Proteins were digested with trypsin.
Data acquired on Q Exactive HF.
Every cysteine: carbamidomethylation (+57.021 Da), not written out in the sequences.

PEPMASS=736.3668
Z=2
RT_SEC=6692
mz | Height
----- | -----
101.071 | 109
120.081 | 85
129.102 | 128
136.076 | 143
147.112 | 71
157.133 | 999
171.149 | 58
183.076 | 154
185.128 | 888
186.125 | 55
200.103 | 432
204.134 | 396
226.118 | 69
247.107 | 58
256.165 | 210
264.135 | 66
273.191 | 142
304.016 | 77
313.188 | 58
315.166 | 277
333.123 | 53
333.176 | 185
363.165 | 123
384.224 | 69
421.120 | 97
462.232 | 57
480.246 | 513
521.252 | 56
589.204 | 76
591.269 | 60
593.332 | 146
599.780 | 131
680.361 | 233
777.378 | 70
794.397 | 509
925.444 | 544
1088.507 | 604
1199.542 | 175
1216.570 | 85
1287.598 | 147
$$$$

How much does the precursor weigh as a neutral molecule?
1470.719 Da, from (m/z − 1.00728) × 2.

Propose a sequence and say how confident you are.
1) ALAQYMNSLFEGK: almost certain, 99%

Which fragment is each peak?
| m/z | ion |
|---|---|
| 101.071 | immonium Q |
| 120.081 | immonium F |
| 129.102 | y(1)-H2O |
| 136.076 | immonium Y |
| 147.112 | y(1) |
| 157.133 | a(2) |
| 185.128 | b(2) |
| 186.125 | y(2)-H2O |
| 200.103 | internal-AQ |
| 204.134 | y(2) |
| 256.165 | b(3) |
| 313.188 | internal-LAQ |
| 315.166 | y(3)-H2O |
| 333.123 | internal-MNS |
| 333.176 | y(3) |
| 363.165 | internal-AQY |
| 384.224 | b(4) |
| 462.232 | y(4)-H2O |
| 480.246 | y(4) |
| 593.332 | y(5) |
| 599.780 | y(10)-H2O++ |
| 680.361 | y(6) |
| 777.378 | y(7)-NH3 |
| 794.397 | y(7) |
| 925.444 | y(8) |
| 1088.507 | y(9) |
| 1199.542 | y(10)-NH3 |
| 1216.570 | y(10) |
| 1287.598 | y(11) |

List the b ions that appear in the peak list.
b2, b3 and b4.